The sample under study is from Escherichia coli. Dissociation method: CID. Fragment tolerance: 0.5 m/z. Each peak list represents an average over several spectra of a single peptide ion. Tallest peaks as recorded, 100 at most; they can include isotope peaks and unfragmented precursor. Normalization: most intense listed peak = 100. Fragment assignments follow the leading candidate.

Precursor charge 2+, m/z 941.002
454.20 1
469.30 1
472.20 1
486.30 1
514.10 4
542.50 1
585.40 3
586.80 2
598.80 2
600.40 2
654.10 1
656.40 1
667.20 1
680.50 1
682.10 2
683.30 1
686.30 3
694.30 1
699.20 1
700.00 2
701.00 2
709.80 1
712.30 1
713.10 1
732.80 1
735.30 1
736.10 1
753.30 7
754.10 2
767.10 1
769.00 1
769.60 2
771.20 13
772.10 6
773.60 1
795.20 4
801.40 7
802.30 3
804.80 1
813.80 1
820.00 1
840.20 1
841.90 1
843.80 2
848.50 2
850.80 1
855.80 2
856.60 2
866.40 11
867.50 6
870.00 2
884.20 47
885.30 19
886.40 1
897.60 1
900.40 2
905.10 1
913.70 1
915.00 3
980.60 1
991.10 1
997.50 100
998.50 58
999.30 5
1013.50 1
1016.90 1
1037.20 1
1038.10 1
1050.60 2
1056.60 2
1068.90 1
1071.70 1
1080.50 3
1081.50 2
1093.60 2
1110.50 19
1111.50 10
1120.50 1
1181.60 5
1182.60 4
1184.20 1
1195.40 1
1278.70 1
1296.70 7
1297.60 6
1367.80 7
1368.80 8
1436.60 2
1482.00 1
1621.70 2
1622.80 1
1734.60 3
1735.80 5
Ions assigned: y6 at 686.30, y7 at 801.40, y9 at 997.50, y10 at 1110.50, y11 at 1181.60, y12 at 1296.70, y13 at 1367.80, b5 at 514.10, b6 at 585.40, b8 at 771.20, b9 at 884.20, b11 at 1080.50, b16 at 1621.70, b17 at 1734.60, y10-NH3 at 1093.60, b7-H2O at 682.10, b8-H2O at 753.30, b9-H2O at 866.40, b8 iso1 at 772.10, y7 iso1 at 802.30, b9-H2O iso1 at 867.50, b9 iso1 at 885.30, y9 iso1 at 998.50, b11 iso1 at 1081.50, y10 iso1 at 1111.50, y11 iso1 at 1182.60, y12 iso1 at 1297.60, b16 iso1 at 1622.80
Candidate: GDIDIADALPVDQLNALK, very strong
PTMs: none
Elemental formula: C82H137N21O29
Protein: Probable D,D-dipeptide-binding periplasmic protein DdpA (ddpA, P76128)
Taxon: Escherichia coli
Residues whose order the peaks leave open: G1-I5, P10-V11, Q13-A16